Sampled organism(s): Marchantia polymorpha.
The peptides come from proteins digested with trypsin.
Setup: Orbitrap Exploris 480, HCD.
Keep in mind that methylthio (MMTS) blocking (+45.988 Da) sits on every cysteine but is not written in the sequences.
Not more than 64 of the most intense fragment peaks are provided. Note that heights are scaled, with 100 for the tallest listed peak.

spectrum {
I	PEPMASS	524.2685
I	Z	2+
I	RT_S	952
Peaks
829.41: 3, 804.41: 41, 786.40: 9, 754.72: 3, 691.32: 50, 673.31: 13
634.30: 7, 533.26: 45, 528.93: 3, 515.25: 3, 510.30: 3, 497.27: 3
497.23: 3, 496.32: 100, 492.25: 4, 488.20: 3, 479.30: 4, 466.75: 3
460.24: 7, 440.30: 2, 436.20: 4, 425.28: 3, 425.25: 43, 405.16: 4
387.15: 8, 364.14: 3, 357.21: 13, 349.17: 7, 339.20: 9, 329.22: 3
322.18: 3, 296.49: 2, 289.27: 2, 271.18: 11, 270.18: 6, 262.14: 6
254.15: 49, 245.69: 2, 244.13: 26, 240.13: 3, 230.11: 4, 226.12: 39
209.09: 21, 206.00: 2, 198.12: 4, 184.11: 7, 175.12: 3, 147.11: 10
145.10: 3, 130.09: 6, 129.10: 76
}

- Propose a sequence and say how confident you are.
  1. DKIGTPSSDK: almost certain

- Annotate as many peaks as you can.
  129.10 y1-H2O | 130.09 y1-NH3 | 147.11 y1 | 226.12 b2-H2O | 244.13 b2 | 262.14 y2 | 329.22 a3 | 339.20 b3-H2O | 349.17 y3 | 357.21 b3 | 387.15 internal-PSSD | 436.20 y4 | 466.75 y9++ | 497.27 b5-H2O | 515.25 y5-H2O | 533.26 y5 | 634.30 y6 | 673.31 y7-H2O | 691.32 y7 | 786.40 b8 | 804.41 y8